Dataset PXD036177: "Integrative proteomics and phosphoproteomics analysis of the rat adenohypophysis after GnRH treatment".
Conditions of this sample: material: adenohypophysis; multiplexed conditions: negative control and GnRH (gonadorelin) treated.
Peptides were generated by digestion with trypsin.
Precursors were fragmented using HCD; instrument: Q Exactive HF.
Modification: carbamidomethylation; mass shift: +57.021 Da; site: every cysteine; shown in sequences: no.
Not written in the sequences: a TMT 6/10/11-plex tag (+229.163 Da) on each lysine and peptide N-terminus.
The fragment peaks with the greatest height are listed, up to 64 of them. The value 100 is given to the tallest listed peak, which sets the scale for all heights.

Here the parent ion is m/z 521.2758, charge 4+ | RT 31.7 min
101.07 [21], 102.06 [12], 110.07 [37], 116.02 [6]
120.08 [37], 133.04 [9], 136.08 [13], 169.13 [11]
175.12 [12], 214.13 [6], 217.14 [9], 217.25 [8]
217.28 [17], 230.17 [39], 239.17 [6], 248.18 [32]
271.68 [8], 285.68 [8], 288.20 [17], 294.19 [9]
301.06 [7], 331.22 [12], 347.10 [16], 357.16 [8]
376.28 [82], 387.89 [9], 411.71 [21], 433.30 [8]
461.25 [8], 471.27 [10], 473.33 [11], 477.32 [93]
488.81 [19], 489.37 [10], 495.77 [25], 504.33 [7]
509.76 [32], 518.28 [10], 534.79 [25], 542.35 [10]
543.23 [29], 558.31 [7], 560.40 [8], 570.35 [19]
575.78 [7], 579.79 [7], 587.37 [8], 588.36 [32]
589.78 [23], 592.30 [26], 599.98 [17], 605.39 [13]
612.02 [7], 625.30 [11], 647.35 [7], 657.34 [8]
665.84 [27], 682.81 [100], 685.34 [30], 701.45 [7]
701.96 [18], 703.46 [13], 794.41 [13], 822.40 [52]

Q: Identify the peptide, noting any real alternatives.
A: YEYHPVCADLQTK (confidence 0.99)

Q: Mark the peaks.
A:
* 682.81 = b9^2+
* 477.32 = y2
* 376.28 = y1
* 822.40 = b4
* 230.17 = whole tag
* 110.07 = imm(H)
* 588.36 = y3-17
* 509.76 = b6^2+
* 685.34 = b3
* 543.23 = internal PVCAD
* 589.78 = b7^2+
* 101.07 = imm(Q)
* 411.71 = b4^2+
* 347.10 = internal CAD
* 136.08 = imm(Y)
* 605.39 = y3
* 794.41 = a4
* 102.06 = imm(E)
* 625.30 = b8^2+
* 294.19 = y3-18^2+
* 133.04 = imm(C(cam))
* 587.37 = y3-18
* 357.16 = internal PVC
* 657.34 = a3
* 701.45 = y4-17
* 239.17 = y2^2+

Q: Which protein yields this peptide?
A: Coiled-coil-helix-coiled-coil-helix domain containing 3 (Chchd3, A0A8I6AD55), residues 182 to 194.

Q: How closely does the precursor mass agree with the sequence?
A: The computed m/z is 521.2737; the error is therefore +4.0 ppm.